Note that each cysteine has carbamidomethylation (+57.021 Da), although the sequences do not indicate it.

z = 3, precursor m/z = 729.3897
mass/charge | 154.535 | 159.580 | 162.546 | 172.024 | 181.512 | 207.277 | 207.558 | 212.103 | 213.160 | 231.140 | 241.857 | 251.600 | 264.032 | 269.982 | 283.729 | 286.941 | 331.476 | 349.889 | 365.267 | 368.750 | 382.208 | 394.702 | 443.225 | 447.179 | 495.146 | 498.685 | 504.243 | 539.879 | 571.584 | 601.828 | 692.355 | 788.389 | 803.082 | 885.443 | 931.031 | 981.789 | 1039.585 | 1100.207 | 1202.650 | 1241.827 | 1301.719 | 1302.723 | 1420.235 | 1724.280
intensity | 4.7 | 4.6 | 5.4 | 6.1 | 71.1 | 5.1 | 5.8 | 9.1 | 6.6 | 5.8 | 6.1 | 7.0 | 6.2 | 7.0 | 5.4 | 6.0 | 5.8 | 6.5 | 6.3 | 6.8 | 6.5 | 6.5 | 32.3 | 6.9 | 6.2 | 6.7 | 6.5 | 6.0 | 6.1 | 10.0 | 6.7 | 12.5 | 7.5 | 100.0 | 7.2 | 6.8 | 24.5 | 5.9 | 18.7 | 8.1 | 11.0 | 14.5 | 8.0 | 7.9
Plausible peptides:
1) VLDEKLPMLYVPNVAAEER (0.90)
Formula: C98H160N24O30S
Theoretical neutral mass: 2185.1453 Da
Mass error: +0.9 ppm
Bond coverage: 6 of 18
Measured neutral mass: 2185.147 Da
Order not shown by the fragments: V1-L2, D3-L9, N13-A15, A16-R19
Fragment assignments: internal PN at 212.10; b2 at 213.16; internal PNVA at 382.21; y7^2 at 394.70; y8^2 at 443.23; y4 at 504.24; b10^2 at 601.83; y7 at 788.39; y8 at 885.44; b9 at 1039.59; b10 at 1202.65; b11 at 1301.72; b11 iso1 at 1302.72

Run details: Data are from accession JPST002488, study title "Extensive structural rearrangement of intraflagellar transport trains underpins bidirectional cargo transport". The sample is from Chlamydomonas reinhardtii. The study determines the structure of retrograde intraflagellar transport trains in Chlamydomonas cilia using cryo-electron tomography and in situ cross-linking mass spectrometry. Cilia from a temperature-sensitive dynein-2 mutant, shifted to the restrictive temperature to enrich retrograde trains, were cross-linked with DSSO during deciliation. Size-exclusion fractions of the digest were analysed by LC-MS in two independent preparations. Sample details: strain: CC-4422 (dhc1b-3, mt+); genotype: dhc1b-3 temperature-sensitive dynein-2 heavy chain mutant; material: cilia; treatment: 34 °C for 10 hours, in situ DSSO cross-linking; medium: Tris-acetate-phosphate (TAP); extract: DSSO cross-linked peptides, size exclusion chromatography fraction; fraction: SEC A2. Proteolytic enzyme: trypsin. Data were collected on Orbitrap Eclipse.